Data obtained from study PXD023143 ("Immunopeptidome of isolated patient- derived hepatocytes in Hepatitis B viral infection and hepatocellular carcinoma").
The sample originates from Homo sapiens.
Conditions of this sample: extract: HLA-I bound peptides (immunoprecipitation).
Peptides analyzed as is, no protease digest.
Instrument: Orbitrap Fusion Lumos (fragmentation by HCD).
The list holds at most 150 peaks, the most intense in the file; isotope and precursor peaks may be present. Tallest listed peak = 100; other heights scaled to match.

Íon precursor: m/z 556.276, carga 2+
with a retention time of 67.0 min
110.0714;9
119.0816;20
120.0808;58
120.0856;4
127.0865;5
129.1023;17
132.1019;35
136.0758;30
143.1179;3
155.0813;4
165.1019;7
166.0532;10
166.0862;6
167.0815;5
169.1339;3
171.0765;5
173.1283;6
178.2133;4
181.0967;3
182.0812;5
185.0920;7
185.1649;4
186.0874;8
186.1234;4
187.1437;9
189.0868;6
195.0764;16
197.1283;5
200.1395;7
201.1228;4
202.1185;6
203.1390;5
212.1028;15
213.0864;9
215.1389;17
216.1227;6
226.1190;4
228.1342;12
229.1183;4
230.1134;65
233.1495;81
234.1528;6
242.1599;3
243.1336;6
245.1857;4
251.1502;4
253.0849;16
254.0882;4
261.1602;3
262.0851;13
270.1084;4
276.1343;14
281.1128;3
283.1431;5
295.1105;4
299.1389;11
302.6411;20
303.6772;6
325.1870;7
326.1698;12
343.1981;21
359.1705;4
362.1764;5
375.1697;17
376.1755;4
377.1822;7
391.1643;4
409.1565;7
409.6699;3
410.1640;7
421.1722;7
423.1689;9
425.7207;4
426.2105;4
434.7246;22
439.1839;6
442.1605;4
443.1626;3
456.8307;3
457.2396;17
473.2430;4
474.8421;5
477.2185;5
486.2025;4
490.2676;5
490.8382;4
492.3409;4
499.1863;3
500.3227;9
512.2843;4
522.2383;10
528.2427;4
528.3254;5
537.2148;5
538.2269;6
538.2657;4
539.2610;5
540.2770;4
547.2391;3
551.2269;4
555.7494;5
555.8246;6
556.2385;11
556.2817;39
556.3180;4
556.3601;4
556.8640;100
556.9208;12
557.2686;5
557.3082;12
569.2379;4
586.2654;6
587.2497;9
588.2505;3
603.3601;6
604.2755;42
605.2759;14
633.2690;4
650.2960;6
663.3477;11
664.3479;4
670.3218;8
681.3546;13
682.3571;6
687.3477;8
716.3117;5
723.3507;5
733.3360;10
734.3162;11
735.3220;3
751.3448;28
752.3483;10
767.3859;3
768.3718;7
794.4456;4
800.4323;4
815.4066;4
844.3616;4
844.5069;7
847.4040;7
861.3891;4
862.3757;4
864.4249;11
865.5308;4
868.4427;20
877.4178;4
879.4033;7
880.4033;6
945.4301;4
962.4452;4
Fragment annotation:
132.10 → y1 +L
233.15 → y2 +T
230.11 → b2 +TQ
343.20 → b3 +L
457.24 → b4 +N
604.28 → b5 +M[Oxidation]
751.34 → b6 +F
879.40 → b7 +Q
215.14 → y2-H2O
490.27 → y4-H2O
864.42 → y7-H2O
212.10 → b2-H2O
213.09 → b2-NH3
325.19 → b3-H2O
326.17 → b3-NH3
540.28 → b5-CH4SO
586.27 → b5-H2O
587.25 → b5-NH3
687.35 → b6-CH4SO
733.34 → b6-H2O
734.32 → b6-NH3
815.41 → b7-CH4SO
861.39 → b7-H2O
862.38 → b7-NH3
962.45 → b8-H2O
202.12 → a2
723.35 → a6
200.14 → int. LN-CO
228.13 → int. LN
262.09 → int. NM[Oxidation]
276.13 → int. FQ
295.11 → int. M[Oxidation]F
359.17 → int. FQT-H2O
375.17 → int. LNM[Oxidation]
377.18 → int. FQT
409.16 → int. NM[Oxidation]F
423.17 → int. M[Oxidation]FQ
522.24 → int. LNM[Oxidation]F
537.21 → int. NM[Oxidation]FQ
120.08 → Imm-F
234.15 → y2 isotope
376.18 → int. LNM[Oxidation] isotope
588.25 → b5-NH3 isotope
605.28 → b5 isotope
735.32 → b6-NH3 isotope
752.35 → b6 isotope
880.40 → b7 isotope
Ranked matches:
1. TQLNM[Oxidation]FQTL - 98%
Formula: C48H78N12O16S
Matched intensity: 45%
Cleavages seen: 7 of 8
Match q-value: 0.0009
Protein: Dolichyl-diphosphooligosaccharide--protein glycosyltransferase subunit 2 (RPN2, P04844)
Neutral mass: 1110.537 Da
Order not fixed by the main ion series: T1-Q2